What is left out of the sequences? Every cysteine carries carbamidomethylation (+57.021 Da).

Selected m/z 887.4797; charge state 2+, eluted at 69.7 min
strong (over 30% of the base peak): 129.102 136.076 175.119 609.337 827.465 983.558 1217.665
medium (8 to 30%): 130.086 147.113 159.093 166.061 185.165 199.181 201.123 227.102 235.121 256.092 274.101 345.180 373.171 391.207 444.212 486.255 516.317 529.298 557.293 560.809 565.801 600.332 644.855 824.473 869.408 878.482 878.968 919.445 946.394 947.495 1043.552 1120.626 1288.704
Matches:
#1 GTDVLAPHGVPVDLLDR - near certain
Mods: none
Calculated mass: 1772.9421 Da
Intensity explained: 66%
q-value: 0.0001
Protein: RuvB-like helicase (Esi_0026_0117, D8LJM6)
Species: Ectocarpus siliculosus
Neutral mass: 1772.945 Da
Residues the ladder does not order: G1-D3, G9-V10, P11-D13, L14-D16
Matched peaks: y1 = 175.12 | PH internal = 235.12 | b3-H2O = 256.09 | b3 = 274.10 | a4 = 345.18 | b4 = 373.17 | PHGV internal = 391.21 | b5 = 486.26 | y4 = 516.32 | a6 = 529.30 | b6 = 557.29 | y10²⁺ = 560.81 | y11-H2O²⁺ = 600.33 | y11²⁺ = 609.34 | y12²⁺ = 644.86 | y7 = 827.47 | parent-H2O²⁺ = 878.48 | parent-NH3²⁺ = 878.97 | b10 = 947.50 | y9 = 983.56 | y11 = 1217.67 | y12 = 1288.70

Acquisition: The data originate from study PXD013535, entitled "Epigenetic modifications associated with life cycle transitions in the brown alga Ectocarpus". Sample: Ectocarpus siliculosus. Conditions of this sample: strain: Ec32; material: histones from isolated nuclei; extract: acid-extracted histones, SDS-PAGE gel band, protease digest. Proteins were subjected to digestion with trypsin. Fragmentation by HCD; spectra measured on Q Exactive HF-X.